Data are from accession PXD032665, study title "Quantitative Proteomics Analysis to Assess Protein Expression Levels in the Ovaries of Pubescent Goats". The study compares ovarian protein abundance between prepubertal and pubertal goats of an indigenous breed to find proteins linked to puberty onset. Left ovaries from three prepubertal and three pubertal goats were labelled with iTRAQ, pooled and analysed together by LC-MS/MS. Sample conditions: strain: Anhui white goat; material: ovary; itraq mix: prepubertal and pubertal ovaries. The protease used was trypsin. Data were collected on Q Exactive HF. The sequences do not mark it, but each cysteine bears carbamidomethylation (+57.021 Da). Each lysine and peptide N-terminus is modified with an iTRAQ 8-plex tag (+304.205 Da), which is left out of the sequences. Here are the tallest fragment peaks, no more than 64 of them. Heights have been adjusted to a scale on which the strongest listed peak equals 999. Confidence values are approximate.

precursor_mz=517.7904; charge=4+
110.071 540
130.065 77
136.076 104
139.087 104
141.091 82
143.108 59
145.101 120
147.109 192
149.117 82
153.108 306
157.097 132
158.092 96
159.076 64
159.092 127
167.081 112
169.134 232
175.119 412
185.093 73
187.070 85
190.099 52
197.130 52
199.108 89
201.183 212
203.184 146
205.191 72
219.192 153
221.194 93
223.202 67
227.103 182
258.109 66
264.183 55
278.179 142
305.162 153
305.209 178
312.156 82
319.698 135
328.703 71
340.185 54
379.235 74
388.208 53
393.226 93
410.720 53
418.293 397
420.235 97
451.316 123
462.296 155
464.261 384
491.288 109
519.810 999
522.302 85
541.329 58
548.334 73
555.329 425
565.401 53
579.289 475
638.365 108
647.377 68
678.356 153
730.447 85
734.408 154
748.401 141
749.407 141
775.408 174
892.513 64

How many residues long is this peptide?
Number of residues: 13.

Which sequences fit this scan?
{"WKDAPSPVDAAFR": "near certain, 99%"}

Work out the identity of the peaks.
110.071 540 unassigned
130.065 77 unassigned
136.076 104 unassigned
139.087 104 unassigned
141.091 82 unassigned
143.108 59 unassigned
145.101 120 unassigned
147.109 192 unassigned
149.117 82 unassigned
153.108 306 unassigned
157.097 132 int. PS-CO
158.092 96 y1-NH3
159.076 64 int. DA-CO
159.092 127 W immonium
167.081 112 int. PS-H2O
169.134 232 int. PV-CO
175.119 412 y1
185.093 73 int. PS
187.070 85 int. DA
190.099 52 unassigned
197.130 52 int. PV
199.108 89 unassigned
201.183 212 unassigned
203.184 146 unassigned
205.191 72 unassigned
219.192 153 unassigned
221.194 93 unassigned
223.202 67 unassigned
227.103 182 unassigned
258.109 66 int. DAA
264.183 55 unassigned
278.179 142 unassigned
305.162 153 y2-NH3
305.209 178 unassigned
312.156 82 int. PVD
319.698 135 unassigned
328.703 71 unassigned
340.185 54 unassigned
379.235 74 unassigned
388.208 53 y7^2
393.226 93 y3
410.720 53 unassigned
418.293 397 unassigned
420.235 97 unassigned
451.316 123 unassigned
462.296 155 b2^2
464.261 384 y4
491.288 109 b1
519.810 999 b3^2
522.302 85 unassigned
541.329 58 unassigned
548.334 73 int. KD
555.329 425 b4^2
565.401 53 unassigned
579.289 475 y5
638.365 108 b6-H2O^2
647.377 68 b6^2
678.356 153 y6
730.447 85 unassigned
734.408 154 unassigned
748.401 141 unassigned
749.407 141 unassigned
775.408 174 y7
892.513 64 unassigned

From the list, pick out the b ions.
b1, b2, b3, b4 and b6.